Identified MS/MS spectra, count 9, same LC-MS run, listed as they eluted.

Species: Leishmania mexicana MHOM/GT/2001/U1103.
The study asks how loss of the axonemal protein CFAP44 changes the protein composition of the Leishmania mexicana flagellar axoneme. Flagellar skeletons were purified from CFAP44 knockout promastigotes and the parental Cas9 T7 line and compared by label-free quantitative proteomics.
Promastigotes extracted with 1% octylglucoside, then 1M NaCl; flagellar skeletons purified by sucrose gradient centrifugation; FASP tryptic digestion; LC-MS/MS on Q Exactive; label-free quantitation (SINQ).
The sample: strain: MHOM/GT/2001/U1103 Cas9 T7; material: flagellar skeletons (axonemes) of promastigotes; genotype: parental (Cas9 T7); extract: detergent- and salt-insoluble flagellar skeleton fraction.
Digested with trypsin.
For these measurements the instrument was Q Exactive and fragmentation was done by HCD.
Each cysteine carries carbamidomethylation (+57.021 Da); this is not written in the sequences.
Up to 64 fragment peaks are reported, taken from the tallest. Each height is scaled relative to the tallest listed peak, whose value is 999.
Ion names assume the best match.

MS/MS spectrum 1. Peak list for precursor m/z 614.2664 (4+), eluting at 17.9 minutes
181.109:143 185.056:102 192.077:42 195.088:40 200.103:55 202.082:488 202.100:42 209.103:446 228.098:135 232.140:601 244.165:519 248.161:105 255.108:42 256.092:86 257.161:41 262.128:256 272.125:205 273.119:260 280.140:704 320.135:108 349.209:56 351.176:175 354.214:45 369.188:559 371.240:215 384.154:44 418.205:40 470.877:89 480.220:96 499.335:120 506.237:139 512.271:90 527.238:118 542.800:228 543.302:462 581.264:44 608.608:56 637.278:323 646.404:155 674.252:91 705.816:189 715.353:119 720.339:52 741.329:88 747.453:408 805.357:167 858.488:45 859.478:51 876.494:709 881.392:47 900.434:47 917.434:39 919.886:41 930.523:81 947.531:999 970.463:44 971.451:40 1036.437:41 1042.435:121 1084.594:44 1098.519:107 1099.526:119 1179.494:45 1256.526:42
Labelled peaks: {"232.140": "y2", "369.188": "y6^2", "202.082": "b2", "637.278": "y12^2", "273.119": "b3", "705.816": "y13^2", "805.357": "y16^2", "506.237": "internal DYRA", "527.238": "y10^2", "185.056": "b2-NH3", "470.877": "y13^3", "741.329": "y14^2", "256.092": "b3-NH3", "200.103": "internal GAA", "720.339": "y6-NH3", "384.154": "b4-NH3", "255.108": "b3-H2O", "1256.526": "y12-NH3", "919.886": "y18^2", "1036.437": "y10-NH3", "418.205": "y4"}
Likeliest peptide: SNAQGSANDGAAHGYGSGDYRADGR, 0.90
Likely also present: AAHAETFKPVR, 2+, precursor 613.84. Ions: b3 280.140, b4 351.176, y3 371.240, b5 480.220, y4 499.335, b6 581.264, y5 646.404, y6 747.453, y7 876.494, y8 947.531, y9 1084.594

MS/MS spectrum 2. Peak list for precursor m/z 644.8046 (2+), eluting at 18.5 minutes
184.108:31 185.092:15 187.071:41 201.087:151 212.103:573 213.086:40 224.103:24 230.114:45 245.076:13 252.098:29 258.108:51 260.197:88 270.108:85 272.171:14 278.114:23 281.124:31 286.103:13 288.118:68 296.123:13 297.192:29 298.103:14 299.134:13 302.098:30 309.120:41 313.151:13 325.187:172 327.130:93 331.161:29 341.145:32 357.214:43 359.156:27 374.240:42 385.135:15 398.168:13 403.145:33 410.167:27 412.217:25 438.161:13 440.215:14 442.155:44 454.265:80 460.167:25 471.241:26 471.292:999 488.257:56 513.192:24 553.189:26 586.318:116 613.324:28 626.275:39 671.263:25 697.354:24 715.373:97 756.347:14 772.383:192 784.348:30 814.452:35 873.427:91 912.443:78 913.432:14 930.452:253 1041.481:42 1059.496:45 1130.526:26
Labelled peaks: {"471.292": "y4", "212.103": "b3-H2O", "930.452": "y9", "772.383": "y7", "325.187": "internal PNI", "201.087": "internal AE", "586.318": "y5", "327.130": "internal DPN", "873.427": "y8", "260.197": "y2", "270.108": "internal SAE-H2O", "454.265": "y4-NH3", "912.443": "y9-H2O", "288.118": "internal SAE", "258.108": "internal AEG", "1059.496": "y10", "230.114": "b3", "357.214": "y3-NH3", "1041.481": "y10-H2O", "374.240": "y3", "187.071": "internal EG", "213.086": "internal DP", "403.145": "internal TGED", "341.145": "b4-H2O", "302.098": "internal GED", "331.161": "a4", "359.156": "b4", "1130.526": "y11", "697.354": "y6-H2O", "185.092": "internal DP-CO", "440.215": "internal DPNI", "913.432": "y9-NH3", "245.076": "internal ED", "398.168": "b5-H2O"}
Likeliest peptide: ASAEGTGEDPNIK, 0.99

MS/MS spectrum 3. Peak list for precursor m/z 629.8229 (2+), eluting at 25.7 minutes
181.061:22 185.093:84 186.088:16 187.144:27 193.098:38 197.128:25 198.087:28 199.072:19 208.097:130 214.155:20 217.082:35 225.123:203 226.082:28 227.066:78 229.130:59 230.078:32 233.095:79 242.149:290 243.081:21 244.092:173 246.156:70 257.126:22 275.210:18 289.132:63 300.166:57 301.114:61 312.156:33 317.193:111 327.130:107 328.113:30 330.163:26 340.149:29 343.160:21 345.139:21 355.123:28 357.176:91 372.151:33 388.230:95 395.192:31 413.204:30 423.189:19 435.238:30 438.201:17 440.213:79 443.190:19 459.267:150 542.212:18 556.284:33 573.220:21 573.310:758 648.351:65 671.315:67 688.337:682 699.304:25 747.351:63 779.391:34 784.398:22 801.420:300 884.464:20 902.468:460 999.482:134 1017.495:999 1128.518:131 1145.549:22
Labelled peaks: {"1017.495": "y10", "573.310": "y6", "688.337": "y7", "902.468": "y9", "801.420": "y8", "242.149": "b2", "225.123": "b2-NH3", "244.092": "internal QD", "459.267": "y5", "999.482": "y10-H2O", "1128.518": "y11-NH3", "317.193": "y3", "327.130": "internal QDT-H2O", "388.230": "y4", "357.176": "b3", "440.213": "b4-H2O", "246.156": "y2", "671.315": "y7-NH3", "301.114": "internal DNA", "229.130": "y2-NH3", "300.166": "y3-NH3", "217.082": "internal DT", "372.151": "internal DNAA", "556.284": "y6-NH3", "312.156": "internal DTI-H2O", "230.078": "internal DN", "340.149": "b3-NH3", "330.163": "internal DTI", "784.398": "y8-NH3", "257.126": "internal NAA", "1145.549": "y11", "345.139": "internal QDT", "343.160": "internal IDN", "884.464": "y9-H2O", "214.155": "a2", "199.072": "internal DT-H2O", "186.088": "internal NA"}
Likeliest peptide: LQDTIDNAAAAR, 0.99

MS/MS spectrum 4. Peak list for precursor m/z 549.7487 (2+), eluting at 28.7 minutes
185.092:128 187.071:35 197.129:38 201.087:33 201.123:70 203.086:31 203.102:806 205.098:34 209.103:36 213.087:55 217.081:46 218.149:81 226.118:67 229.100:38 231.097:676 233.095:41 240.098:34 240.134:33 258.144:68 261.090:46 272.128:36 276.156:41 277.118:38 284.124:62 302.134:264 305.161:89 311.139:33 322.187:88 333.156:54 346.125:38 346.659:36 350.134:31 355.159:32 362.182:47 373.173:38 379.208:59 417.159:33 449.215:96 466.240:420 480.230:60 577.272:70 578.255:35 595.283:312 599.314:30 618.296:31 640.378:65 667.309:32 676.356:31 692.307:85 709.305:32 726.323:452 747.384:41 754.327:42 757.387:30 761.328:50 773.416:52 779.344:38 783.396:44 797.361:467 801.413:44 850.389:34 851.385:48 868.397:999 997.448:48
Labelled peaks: {"868.397": "y8", "203.102": "a2", "231.097": "b2", "797.361": "y7", "726.323": "y6", "466.240": "y4", "595.283": "y5", "302.134": "b3", "449.215": "y4-NH3", "305.161": "y2-NH3", "322.187": "y2", "577.272": "y5-H2O", "284.124": "b3-H2O", "379.208": "y3", "213.087": "b2-H2O", "997.448": "y9", "362.182": "y3-NH3", "261.090": "internal ME", "217.081": "internal ES", "233.095": "internal ME-CO", "779.344": "y7-H2O", "373.173": "b4", "578.255": "y5-NH3", "850.389": "y8-H2O", "205.098": "internal GF", "201.087": "internal EA", "355.159": "b4-H2O", "203.086": "internal AM"}
Likeliest peptide: TEAAMESGFR, 0.99

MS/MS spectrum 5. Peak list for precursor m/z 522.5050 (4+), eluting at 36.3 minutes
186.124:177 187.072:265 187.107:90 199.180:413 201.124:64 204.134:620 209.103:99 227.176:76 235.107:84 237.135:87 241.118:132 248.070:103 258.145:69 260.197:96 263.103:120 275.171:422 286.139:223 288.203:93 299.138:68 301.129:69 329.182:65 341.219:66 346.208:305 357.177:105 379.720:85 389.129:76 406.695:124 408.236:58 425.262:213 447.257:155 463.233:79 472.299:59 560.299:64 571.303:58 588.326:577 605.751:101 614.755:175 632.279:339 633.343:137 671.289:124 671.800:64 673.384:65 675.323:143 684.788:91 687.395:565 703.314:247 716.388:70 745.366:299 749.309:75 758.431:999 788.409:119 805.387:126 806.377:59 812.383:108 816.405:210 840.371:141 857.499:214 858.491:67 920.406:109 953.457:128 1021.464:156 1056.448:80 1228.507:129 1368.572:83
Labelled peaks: {"204.134": "y2", "275.171": "y3", "199.180": "a2", "346.208": "y4", "186.124": "y2-H2O", "1021.464": "y10", "447.257": "y5", "805.387": "y8", "920.406": "y9", "187.107": "y2-NH3", "227.176": "b2", "389.129": "internal TDGD", "258.145": "y3-NH3", "329.182": "y4-NH3"}
Likeliest peptide: ILSCIRDAHTDGDWTAAGK, 0.99

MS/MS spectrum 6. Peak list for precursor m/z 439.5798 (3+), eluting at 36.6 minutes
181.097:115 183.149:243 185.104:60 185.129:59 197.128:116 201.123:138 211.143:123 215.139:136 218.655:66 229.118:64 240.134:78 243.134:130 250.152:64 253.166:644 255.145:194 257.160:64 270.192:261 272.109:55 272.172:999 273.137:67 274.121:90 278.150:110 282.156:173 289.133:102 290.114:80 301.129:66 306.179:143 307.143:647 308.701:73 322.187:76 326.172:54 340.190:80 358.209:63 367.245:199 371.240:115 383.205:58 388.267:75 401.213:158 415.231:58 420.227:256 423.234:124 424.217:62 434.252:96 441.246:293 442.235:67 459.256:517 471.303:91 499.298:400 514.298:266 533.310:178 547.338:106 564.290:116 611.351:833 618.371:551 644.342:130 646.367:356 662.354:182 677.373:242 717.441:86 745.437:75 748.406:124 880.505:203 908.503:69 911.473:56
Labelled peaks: {"307.143": "y2", "459.256": "b4", "441.246": "b4-H2O", "420.227": "y3", "662.354": "y5", "533.310": "y4", "644.342": "y5-H2O", "289.133": "y2-H2O", "290.114": "y2-NH3", "240.134": "b2-NH3", "257.160": "b2", "358.209": "b3", "326.172": "internal PVE"}
Likeliest peptide: KQTTPVELLCK, 0.99

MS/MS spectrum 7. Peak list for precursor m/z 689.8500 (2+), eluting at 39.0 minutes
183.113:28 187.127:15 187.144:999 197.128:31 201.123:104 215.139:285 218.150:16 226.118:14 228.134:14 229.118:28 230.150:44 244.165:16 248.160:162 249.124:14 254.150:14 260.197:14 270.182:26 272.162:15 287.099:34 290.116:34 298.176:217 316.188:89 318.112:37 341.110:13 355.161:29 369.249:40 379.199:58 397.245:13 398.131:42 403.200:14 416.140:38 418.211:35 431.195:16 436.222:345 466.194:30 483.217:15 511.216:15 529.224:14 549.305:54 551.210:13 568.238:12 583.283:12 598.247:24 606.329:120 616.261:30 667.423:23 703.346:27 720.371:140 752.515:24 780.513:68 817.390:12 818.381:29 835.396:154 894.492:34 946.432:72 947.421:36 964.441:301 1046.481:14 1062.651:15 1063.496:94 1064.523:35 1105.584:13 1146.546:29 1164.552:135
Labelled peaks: {"187.144": "a2", "436.222": "y4", "964.441": "y9", "215.139": "b2", "298.176": "b3-H2O", "248.160": "y2", "835.396": "y8", "720.371": "y7", "1164.552": "y11", "606.329": "y6", "201.123": "internal TV", "316.188": "b3", "946.432": "y9-H2O", "379.199": "y3", "549.305": "y5", "230.150": "y2-H2O", "416.140": "internal EDNG", "947.421": "y9-NH3", "418.211": "y4-H2O", "287.099": "internal DNG", "290.116": "internal GMT", "197.128": "b2-H2O", "1146.546": "y11-H2O", "183.113": "internal TV-H2O", "229.118": "internal VE", "703.346": "y7-NH3", "1046.481": "y10-NH3", "228.134": "internal GIG", "403.200": "internal IGMT", "397.245": "b4-H2O", "817.390": "y8-H2O"}
Likeliest peptide: TLTVEDNGIGMTK, 0.99

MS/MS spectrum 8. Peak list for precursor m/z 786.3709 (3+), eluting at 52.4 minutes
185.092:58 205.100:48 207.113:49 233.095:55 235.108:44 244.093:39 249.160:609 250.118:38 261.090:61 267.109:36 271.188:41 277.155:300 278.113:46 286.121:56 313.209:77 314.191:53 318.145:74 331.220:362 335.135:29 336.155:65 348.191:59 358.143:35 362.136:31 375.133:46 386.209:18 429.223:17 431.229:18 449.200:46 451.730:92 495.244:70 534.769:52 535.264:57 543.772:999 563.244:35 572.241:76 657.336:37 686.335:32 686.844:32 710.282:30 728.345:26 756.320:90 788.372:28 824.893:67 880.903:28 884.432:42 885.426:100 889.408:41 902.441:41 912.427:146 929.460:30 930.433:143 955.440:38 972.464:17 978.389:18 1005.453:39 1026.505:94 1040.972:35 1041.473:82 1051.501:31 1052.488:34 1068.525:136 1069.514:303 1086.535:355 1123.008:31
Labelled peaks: {"543.772": "y9^2", "249.160": "a2", "331.220": "y2", "1086.535": "y9", "1069.514": "y9-NH3", "277.155": "b2", "1068.525": "y9-H2O", "885.426": "y7-NH3", "451.730": "y7^2", "1041.473": "y18^2+i", "313.209": "y2-H2O", "572.241": "internal PMEVD", "318.145": "internal YAT-H2O", "495.244": "y8^2", "824.893": "y14^2", "336.155": "internal YAT", "261.090": "internal ME", "348.191": "b3", "185.092": "internal PS", "535.264": "y9-NH3^2", "233.095": "internal TM", "314.191": "y2-NH3", "534.769": "y9-H2O^2", "207.113": "internal YA-CO", "205.100": "internal TM-CO", "449.200": "internal YGLD", "375.133": "internal MEN", "278.113": "internal NY", "235.108": "internal YA", "884.432": "y7-H2O", "902.441": "y7", "889.408": "y15^2", "244.093": "internal EN", "1005.453": "y17^2", "250.118": "internal NY-CO", "657.336": "y5-NH3", "358.143": "internal PME", "1040.972": "y18^2", "686.335": "y12^2", "362.136": "internal TME", "335.135": "internal NYG", "880.903": "y15-NH3^2", "788.372": "y6-NH3", "431.229": "b4-H2O", "972.464": "y8-NH3", "429.223": "y3-NH3"}
Likeliest peptide: IYATMENYGLDPSPMEVDRR, 0.90

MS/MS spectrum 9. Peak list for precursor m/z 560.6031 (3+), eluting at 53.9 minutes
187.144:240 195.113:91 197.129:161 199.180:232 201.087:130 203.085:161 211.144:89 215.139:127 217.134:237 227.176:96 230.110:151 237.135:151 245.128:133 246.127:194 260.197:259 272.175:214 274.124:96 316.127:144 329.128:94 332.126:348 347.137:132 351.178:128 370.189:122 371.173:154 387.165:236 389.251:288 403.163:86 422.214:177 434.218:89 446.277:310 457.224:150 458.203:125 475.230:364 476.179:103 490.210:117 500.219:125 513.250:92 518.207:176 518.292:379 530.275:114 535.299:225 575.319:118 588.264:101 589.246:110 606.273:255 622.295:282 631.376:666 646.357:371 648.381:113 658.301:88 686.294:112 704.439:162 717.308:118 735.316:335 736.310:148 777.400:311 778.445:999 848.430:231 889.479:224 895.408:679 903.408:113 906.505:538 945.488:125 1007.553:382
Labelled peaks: {"646.357": "y5", "475.230": "b4", "332.126": "internal MAE", "735.316": "b6", "777.400": "y6", "446.277": "y3", "260.197": "y2", "606.273": "b5", "387.165": "internal AEW", "848.430": "y7", "518.207": "internal MAEW", "371.173": "b3-NH3", "457.224": "b4-H2O", "347.137": "internal MQS", "500.219": "internal PAMAE", "458.203": "b4-NH3", "945.488": "y8", "370.189": "b3-H2O", "717.308": "b6-H2O", "575.319": "y4", "903.408": "b8", "686.294": "internal PAMAEW", "589.246": "b5-NH3", "476.179": "internal QSME", "588.264": "b5-H2O", "274.124": "internal AMA", "329.128": "internal MQS-H2O", "403.163": "internal AMAE"}
Likeliest peptide: KMQSMEPAMAEWIK, 0.99